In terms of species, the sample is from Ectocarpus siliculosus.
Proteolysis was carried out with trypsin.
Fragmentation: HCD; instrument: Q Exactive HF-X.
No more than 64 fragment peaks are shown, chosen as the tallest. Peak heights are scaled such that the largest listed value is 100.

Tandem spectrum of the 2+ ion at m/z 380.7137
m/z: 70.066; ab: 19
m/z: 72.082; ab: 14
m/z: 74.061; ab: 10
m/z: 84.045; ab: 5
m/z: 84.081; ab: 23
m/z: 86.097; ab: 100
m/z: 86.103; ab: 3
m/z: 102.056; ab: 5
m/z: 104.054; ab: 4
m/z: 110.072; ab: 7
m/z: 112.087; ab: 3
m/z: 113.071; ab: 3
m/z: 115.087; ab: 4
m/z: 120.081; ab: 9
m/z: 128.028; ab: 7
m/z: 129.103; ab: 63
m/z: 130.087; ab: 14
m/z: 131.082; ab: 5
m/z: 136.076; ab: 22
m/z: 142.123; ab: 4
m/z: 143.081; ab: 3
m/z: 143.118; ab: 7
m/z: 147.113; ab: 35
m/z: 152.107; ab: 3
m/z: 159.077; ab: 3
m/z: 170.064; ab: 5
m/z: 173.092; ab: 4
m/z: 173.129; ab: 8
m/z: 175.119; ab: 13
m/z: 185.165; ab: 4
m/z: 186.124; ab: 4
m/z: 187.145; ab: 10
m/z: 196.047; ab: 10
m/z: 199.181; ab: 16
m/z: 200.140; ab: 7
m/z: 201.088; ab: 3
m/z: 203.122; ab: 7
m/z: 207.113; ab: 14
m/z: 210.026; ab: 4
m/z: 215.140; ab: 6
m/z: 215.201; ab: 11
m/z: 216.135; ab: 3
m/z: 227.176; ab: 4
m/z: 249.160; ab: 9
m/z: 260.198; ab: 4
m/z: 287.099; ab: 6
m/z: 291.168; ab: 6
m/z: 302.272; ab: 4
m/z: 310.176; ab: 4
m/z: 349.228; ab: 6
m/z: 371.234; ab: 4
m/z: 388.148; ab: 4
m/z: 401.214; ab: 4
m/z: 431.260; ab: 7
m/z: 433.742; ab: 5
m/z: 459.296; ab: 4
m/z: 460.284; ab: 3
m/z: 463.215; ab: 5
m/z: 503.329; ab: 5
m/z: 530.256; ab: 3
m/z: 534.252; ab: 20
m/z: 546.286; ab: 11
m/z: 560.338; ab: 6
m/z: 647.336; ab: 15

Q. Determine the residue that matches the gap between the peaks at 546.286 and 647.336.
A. Subtraction gives 101.050, which matches the residue mass of threonine (T) (101.048).

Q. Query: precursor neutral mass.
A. The m/z less the proton mass (1.00728), all multiplied by 2, is 759.413 Da.

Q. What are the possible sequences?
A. LTDNGIK
Conf.: 0.90
Other possibilities: LTNGEVK (confidence 0.05)
Another sequence also explains some of the peaks.

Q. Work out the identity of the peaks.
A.
74.06  imm T
84.08  imm K-NH3
86.10  imm L/I
129.10  y1-H2O
130.09  y1-NH3
147.11  y1
187.15  a2
215.14  b2
216.14  y4(2+)
260.20  y2
287.10  int. DNG
388.15  int. TDNG
431.26  y4
546.29  y5
647.34  y6

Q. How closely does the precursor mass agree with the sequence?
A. The error is +0.2 ppm relative to the theoretical m/z of 380.7136.

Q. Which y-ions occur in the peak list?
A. y1, y2, y4, y5 and y6.